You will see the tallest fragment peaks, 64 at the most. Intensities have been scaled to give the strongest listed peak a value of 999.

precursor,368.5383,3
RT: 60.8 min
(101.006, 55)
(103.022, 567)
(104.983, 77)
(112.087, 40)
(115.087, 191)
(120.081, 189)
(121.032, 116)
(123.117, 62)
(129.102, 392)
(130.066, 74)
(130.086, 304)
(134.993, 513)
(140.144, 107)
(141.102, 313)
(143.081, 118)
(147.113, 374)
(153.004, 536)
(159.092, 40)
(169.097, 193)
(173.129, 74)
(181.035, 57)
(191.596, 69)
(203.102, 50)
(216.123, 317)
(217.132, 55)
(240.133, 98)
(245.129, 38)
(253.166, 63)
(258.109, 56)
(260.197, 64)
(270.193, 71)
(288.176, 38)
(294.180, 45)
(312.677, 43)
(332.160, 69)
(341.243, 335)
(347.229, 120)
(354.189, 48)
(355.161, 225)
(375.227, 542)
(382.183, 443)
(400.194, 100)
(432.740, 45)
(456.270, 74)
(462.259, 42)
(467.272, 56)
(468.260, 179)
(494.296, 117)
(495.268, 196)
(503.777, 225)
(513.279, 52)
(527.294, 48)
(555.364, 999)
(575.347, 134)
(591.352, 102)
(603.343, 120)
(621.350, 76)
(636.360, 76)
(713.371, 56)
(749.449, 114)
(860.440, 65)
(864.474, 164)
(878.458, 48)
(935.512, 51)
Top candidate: PAADIRWFK (almost certain, 99%)
Chemical formula: C53H78N14O12
Share of listed intensity explained: 40%
Bond coverage: 8 of 8
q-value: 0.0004
Source protein: Cell adhesion molecule 2 (Cadm2, Q8BLQ9)
Residues: 153-161
Protein's organism: Mus musculus
Residues whose order the peaks leave open: none
Peak labels:
112.087: immonium R-NH3
120.081: immonium F
129.102: y1-H2O+
130.086: y1-NH3+
141.102: a2+
147.113: y1+
159.092: immonium W
169.097: b2+
240.133: b3+
258.109: internal AAD
294.180: y2+
312.677: b6++
355.161: b4+
375.227: y5++
432.740: y6++
456.270: internal IRW
468.260: y7++
495.268: y8-NH3++
503.777: y8++
603.343: internal IRWF
636.360: y4+
749.449: y5+
864.474: y6+
935.512: y7+

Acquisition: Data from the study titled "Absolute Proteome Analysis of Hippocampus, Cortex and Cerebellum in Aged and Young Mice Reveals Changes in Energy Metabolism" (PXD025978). Species sampled: Mus musculus. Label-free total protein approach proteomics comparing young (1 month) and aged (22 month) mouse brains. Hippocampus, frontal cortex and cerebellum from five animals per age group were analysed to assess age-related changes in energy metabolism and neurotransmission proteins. Recorded for this sample: strain: C57BL/10J; extract: SDS lysate, MED FASP LysC and trypsin digest. The enzyme used for digestion was trypsin. The peptide ions were fragmented by HCD; the mass spectrometer was Q Exactive HF.